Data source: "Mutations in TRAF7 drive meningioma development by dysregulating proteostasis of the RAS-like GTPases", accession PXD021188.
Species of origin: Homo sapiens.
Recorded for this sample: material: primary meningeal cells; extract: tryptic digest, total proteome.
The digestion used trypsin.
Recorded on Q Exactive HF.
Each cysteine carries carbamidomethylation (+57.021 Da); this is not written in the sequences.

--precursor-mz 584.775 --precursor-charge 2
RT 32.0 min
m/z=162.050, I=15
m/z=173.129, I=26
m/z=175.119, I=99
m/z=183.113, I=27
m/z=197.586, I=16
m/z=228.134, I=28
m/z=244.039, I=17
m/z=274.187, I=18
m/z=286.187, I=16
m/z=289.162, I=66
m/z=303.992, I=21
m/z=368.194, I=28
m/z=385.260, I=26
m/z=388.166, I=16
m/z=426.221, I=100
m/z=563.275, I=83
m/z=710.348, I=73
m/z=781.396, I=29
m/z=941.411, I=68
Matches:
#1 LNCAFHHNR (prob. 0.99)
PTMs: only the fixed ones; Molecular formula: C49H73N19O13S; Theoretical neutral mass: 1167.5356 Da; Bonds covered: 7 of 8; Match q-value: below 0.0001; Neutral mass: 1167.535 Da
Labelled peaks: 175.119 = y1, 289.162 = y2, 426.221 = y3, 563.275 = y4, 710.348 = y5, 781.396 = y6, 941.411 = y7, 228.134 = b2, 388.166 = b3